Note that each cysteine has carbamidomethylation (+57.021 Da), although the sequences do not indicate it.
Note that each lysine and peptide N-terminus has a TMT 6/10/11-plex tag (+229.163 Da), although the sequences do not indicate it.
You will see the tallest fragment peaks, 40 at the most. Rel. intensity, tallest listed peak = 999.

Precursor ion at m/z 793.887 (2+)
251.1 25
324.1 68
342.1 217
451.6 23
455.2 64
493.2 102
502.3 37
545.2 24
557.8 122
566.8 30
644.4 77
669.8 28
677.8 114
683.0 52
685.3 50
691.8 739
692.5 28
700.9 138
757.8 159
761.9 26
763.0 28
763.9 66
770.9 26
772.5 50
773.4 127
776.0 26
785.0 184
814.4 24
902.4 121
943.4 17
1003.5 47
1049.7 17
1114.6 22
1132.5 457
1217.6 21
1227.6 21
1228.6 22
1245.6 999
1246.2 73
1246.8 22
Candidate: SNNVEETEIHW
Assignment confidence: 0.99
Modifications: only the fixed ones
Matched intensity: 74%
Protein: Protein TASOR (TASOR, Q9UK61)
Cleavage: one end was not made by the enzyme
Fragment ions:
324.1  y2-H2O
342.1  y2
455.2  y3
545.2  b3
644.4  b4
685.3  y5
691.8  b10(2+)
773.4  b5
785.0  p-H2O(2+)
814.4  y6
902.4  b6
943.4  y7
1003.5  b7
1114.6  b8-H2O
1132.5  b8
1217.6  a9
1227.6  b9-H2O
1228.6  b9-NH3
1245.6  b9

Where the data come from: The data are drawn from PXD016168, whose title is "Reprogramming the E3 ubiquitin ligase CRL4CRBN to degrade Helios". Sample: Homo sapiens. Experimental condition: run type: fraction series; strain: Jurkat; material: cells; health: T-cell acute lymphoblastic leukemia cell line; time: 4 hours; tmt channels: vehicle (DMSO) x3, ALV1 1 µM, ALV2 1 µM; fraction: 4. The protease used was trypsin. Acquisition: CID on Orbitrap Fusion Lumos. Fragments were measured at unit resolution, so match them within 0.5 m/z.